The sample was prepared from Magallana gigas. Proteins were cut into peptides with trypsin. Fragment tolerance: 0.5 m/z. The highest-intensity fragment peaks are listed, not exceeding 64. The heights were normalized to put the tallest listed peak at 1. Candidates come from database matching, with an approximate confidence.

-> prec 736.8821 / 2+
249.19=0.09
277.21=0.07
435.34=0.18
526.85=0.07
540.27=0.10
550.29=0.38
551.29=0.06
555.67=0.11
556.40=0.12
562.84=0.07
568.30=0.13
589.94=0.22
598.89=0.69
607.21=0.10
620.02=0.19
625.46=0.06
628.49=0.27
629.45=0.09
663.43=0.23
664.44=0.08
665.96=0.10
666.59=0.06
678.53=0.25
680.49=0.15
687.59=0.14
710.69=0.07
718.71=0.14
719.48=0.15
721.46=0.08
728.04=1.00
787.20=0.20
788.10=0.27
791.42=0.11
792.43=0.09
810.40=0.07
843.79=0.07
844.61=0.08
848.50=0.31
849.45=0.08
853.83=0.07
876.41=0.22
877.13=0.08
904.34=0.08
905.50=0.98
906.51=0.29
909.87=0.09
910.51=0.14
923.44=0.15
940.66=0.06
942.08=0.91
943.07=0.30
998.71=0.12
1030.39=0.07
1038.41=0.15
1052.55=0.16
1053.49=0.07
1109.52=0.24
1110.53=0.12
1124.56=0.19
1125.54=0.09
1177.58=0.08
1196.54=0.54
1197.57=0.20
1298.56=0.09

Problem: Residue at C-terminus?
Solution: It is arginine (R).

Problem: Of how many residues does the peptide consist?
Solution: 13 residues long.

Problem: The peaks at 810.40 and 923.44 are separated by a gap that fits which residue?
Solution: Peak-to-peak difference 113.04; matches leucine or isoleucine (L/I), residue mass 113.08.

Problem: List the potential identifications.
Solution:
1) LYSGFGGQIDFIR (0.99)

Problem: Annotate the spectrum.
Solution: 249.19 = a2 | 277.21 = b2 | 435.34 = y3 | 526.85 = y9++ | 540.27 = a5 | 550.29 = y4 | 568.30 = b5 | 598.89 = y11++ | 607.21 = b6-H2O | 625.46 = b6 | 663.43 = y5 | 664.44 = y5 isotope | 680.49 = y12++ | 728.04 = parent-H2O++ | 791.42 = y6 | 810.40 = b8 | 848.50 = y7 | 849.45 = y7 isotope | 905.50 = y8 | 906.51 = y8 isotope | 923.44 = b9 | 1038.41 = b10 | 1052.55 = y9 | 1053.49 = y9 isotope | 1109.52 = y10 | 1110.53 = y10 isotope | 1196.54 = y11 | 1197.57 = y11 isotope | 1298.56 = b12